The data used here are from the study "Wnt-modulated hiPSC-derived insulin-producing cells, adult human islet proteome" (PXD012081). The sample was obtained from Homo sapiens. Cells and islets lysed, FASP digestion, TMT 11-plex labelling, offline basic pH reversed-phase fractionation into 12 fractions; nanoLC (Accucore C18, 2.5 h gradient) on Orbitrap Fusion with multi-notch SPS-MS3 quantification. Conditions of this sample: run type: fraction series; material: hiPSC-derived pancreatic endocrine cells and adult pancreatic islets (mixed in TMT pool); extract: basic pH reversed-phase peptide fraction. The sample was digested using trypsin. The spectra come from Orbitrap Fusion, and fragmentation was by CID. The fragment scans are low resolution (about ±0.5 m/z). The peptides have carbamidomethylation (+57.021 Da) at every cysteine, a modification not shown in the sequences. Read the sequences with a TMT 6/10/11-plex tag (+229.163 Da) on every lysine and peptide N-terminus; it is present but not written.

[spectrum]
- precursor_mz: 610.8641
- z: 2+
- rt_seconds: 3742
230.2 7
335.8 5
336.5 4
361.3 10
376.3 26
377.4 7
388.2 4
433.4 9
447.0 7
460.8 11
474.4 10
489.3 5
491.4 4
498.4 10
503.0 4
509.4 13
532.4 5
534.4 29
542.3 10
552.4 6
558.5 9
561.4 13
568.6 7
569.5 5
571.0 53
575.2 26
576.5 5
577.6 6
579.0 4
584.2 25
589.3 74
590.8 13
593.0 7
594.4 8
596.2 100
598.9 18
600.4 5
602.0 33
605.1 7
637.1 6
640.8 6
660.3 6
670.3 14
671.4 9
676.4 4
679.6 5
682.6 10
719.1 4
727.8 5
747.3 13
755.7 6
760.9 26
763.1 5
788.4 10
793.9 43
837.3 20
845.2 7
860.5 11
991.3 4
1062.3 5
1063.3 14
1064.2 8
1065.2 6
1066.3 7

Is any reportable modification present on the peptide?
Yes. To report: oxidation on M1.

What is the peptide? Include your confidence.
{"M(ox)PSARGK": "very strong"}

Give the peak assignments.
y1 = 376.3 | y2 = 433.4 | b2 = 474.4 | b3 = 561.4 | y3 = 589.3 | p-H2O++ = 602.0 | y4 = 660.3 | y5 = 747.3 | b5 = 788.4

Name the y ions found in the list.
y1, y2, y3, y4 and y5.

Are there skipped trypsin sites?
No cut occurred after R5, so the count is 1.

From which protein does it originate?
Olfactory receptor 7G1 (OR7G1, Q8NGA0), residues 228 to 234; the same sequence is also encoded elsewhere (other genes: 1).

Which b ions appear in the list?
b2, b3 and b5.